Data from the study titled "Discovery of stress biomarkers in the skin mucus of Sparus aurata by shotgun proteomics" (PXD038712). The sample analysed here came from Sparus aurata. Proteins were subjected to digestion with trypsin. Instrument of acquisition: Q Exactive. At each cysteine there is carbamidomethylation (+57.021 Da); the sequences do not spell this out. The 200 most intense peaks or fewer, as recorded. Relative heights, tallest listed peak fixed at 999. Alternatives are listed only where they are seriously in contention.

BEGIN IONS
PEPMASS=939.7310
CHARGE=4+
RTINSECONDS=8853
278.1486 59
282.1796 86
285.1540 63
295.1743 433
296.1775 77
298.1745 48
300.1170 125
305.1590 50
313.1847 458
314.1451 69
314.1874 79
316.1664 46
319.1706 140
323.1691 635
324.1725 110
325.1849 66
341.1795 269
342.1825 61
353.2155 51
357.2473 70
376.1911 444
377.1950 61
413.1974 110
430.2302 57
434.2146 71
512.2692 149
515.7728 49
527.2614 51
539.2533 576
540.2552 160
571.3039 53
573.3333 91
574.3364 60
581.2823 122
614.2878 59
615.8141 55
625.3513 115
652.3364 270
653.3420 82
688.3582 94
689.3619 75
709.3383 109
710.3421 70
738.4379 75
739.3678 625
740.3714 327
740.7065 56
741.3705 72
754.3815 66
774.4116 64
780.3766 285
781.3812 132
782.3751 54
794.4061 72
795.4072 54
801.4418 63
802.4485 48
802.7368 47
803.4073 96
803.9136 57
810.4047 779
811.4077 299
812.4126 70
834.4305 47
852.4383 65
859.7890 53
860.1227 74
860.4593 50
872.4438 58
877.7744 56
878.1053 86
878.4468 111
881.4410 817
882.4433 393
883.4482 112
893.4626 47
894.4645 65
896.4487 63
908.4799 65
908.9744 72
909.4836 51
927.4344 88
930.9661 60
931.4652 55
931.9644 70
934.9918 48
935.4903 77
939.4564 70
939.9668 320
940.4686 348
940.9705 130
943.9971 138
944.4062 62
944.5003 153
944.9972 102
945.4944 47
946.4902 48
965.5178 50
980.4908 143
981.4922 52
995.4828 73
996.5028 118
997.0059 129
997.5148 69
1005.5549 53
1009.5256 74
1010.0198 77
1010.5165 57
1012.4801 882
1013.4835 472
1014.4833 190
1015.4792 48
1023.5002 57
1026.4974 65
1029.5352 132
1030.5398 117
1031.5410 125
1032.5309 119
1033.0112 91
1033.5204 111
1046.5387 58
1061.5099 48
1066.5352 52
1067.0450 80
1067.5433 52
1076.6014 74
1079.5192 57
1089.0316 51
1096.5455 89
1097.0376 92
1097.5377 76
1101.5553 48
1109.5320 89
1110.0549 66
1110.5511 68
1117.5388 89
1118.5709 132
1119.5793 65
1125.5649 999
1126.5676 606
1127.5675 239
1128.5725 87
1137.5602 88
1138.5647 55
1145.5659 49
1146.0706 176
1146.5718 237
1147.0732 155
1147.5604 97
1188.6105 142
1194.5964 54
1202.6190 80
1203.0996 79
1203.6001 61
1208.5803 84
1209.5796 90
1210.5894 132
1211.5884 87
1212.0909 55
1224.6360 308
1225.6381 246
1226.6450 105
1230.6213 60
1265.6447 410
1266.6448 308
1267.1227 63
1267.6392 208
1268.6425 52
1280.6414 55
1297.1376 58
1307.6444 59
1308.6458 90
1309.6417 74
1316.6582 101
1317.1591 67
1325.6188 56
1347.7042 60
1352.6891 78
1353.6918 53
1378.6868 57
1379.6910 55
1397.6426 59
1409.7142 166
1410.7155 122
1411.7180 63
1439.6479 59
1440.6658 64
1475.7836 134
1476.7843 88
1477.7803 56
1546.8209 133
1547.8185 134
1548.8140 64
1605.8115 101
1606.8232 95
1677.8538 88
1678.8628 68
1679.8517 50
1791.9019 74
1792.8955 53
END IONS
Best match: GPSVPSDLVLIGDHAFPLAMNSQGQVLMAASLYGSGR
Confidence: 0.99
Elemental formula: C165H263N45O51S2
Calculated mass: 3754.8811 Da
Error: +3.7 ppm
Explained intensity: 55%
Bonds covered: 21 of 36
Protein: Si:ch211-210b2.2 (LOC115569421, A0A671TIB5)
Protein positions: 28-64
Fragment annotation: 282.18 [PLA internal], 285.15 [GQV internal], 300.12 [PSD internal], 313.18 [a4], 314.15 [QGQ internal], 314.19 [a4 M+1], 316.17 [LAM internal], 319.17 [y3], 323.17 [b4-18], 324.17 [b4-18 M+1], 341.18 [b4], 342.18 [b4 M+1], 376.19 [y4], 377.20 [y4 M+1], 413.20 [PSDL internal], 512.27 [PSDLV internal], 527.26 [PLAMN internal], 539.25 [y5], 540.26 [y5 M+1], 614.29 [PLAMNS internal], 625.35 [PSDLVL internal], 652.34 [y6], 653.34 [y6 M+1], 739.37 [y7], 740.37 [y7 M+1], 741.37 [y7 M+2], 794.41 [b16-18(2+)], 803.41 [b16(2+)], 803.91 [b16(2+) M+1], 810.40 [y8], 811.41 [y8 M+1], 812.41 [y8 M+2], 834.43 [b9-18], 852.44 [b9], 881.44 [y9], 882.44 [y9 M+1], 883.45 [y9 M+2], 908.48 [b18(2+)], 908.97 [b18(2+) M+1], 909.48 [b18(2+) M+2], 934.99 [b19-18(2+)], 935.49 [b19-18(2+) M+1], 944.00 [b19(2+)], 944.50 [b19(2+) M+1], 945.00 [b19(2+) M+2], 945.49 [b19(2+) M+3], 965.52 [b10], 1009.53 [b20(2+)], 1010.02 [b20(2+) M+1], 1010.52 [b20(2+) M+2], 1012.48 [y10], 1013.48 [y10 M+1], 1014.48 [y10 M+2], 1015.48 [y10 M+3], 1066.54 [b21(2+)], 1067.05 [b21(2+) M+1], 1067.54 [b21(2+) M+2], 1110.05 [b22(2+)], 1110.55 [b22(2+) M+1], 1125.56 [y11], 1126.57 [y11 M+1], 1127.57 [y11 M+2], 1128.57 [y11 M+3], 1224.64 [y12], 1225.64 [y12 M+1], 1226.65 [y12 M+2], 1307.64 [b26-17(2+)], 1352.69 [y13], 1353.69 [y13 M+1], 1409.71 [y14], 1410.72 [y14 M+1], 1411.72 [y14 M+2], 1605.81 [b16], 1606.82 [b16 M+1]
Apparently also in the isolation window: NMIRPGTAFELLEAQAATGYVIDPIK [z=3] - 357.25 [y3], 1005.55 [y9], 1117.54 [b10], 1230.62 [b11]